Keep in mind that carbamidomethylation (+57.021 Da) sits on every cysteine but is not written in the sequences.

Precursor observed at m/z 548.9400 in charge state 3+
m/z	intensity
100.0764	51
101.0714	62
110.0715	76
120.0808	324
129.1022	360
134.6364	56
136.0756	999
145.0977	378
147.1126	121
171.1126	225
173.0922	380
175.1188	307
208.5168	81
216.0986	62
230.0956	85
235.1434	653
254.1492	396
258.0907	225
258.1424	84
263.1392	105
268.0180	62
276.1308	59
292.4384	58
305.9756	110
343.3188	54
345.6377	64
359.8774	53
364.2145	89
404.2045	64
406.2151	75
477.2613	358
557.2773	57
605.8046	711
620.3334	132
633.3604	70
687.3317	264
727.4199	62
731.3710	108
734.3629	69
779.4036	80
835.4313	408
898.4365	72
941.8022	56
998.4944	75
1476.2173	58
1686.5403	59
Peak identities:
* 136.0756 = imm Y
* 605.8046 = y10^2+
* 235.1434 = int VY-CO
* 254.1492 = b3-H2O
* 173.0922 = b2
* 145.0977 = a2
* 477.2613 = y8^2+
* 175.1188 = y1
* 687.3317 = y11^2+
* 258.0907 = int PC
* 171.1126 = int AV
* 263.1392 = int VY
* 364.2145 = y6^2+
* 230.0956 = int PC-CO
* 727.4199 = y6
* 557.2773 = y9^2+
Possible sequences:
1. ATVYPCPEPAVERR - 90%
Mods: only the fixed ones
Chemical formula: C71H113N21O22S
Calculated mass: 1643.8090 Da
Intensity explained: 63%
Cleavages seen: 7 of 13
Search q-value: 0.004
From protein: V-type proton ATPase 116 kDa subunit a 4 (ATP6V0A4, Q9HBG4)
Protein positions: 244-257
Taxon: Homo sapiens
Measured neutral mass: 1643.798 Da
Order taken from the database: A1-T2, P7-E8, P9-R13

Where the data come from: Sample from Homo sapiens. The sample: run type: fraction series; material: kidney cortex biopsy, pooled; fraction: gel slice 09. Digestion was done with trypsin. Spectrometer: Q Exactive HF.